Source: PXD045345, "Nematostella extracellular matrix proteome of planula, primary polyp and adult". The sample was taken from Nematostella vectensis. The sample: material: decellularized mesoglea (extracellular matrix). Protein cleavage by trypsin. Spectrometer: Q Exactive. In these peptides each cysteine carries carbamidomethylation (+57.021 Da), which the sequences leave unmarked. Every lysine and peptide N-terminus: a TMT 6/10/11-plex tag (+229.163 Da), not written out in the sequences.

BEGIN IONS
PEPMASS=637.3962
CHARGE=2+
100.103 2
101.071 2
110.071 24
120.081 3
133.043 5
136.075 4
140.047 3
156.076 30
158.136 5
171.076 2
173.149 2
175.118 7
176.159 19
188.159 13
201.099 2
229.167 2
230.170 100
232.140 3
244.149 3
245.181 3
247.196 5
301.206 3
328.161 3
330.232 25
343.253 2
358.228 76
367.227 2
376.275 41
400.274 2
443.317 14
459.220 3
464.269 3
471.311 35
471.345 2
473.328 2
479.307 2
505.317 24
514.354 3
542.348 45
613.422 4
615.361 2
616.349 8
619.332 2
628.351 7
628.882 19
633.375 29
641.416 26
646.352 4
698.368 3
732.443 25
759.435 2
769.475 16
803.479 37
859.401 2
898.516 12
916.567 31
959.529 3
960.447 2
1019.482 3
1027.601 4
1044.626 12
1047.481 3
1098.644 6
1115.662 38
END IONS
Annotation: 101.071 [Imm-Q], 230.170 [tag ion], 330.232 [a1], 358.228 [b1], 376.275 [y1], 443.317 [a2], 471.311 [b2], 505.317 [y2], 514.354 [a3], 542.348 [b3], 613.422 [a4], 615.361 [y3-H2O], 616.349 [y3-NH3], 628.882 [precursor-NH3²⁺], 633.375 [y3], 641.416 [b4], 732.443 [y4], 769.475 [b5], 803.479 [y5], 898.516 [b6], 916.567 [y6]
Best hit: QIAVQEK
Match probability: 0.99
Competing matches: none close
Modifications: only the fixed ones
Elemental formula: C51[13C]8H102N12[15N]2O16
Mass error: -2.3 ppm
Matched intensity: 70%
Source protein: Coiled-coil domain-containing protein 93 (NEMVEDRAFT_v1g90329, A7RQW5)
Species: Nematostella vectensis
Observed mass: 1272.778 Da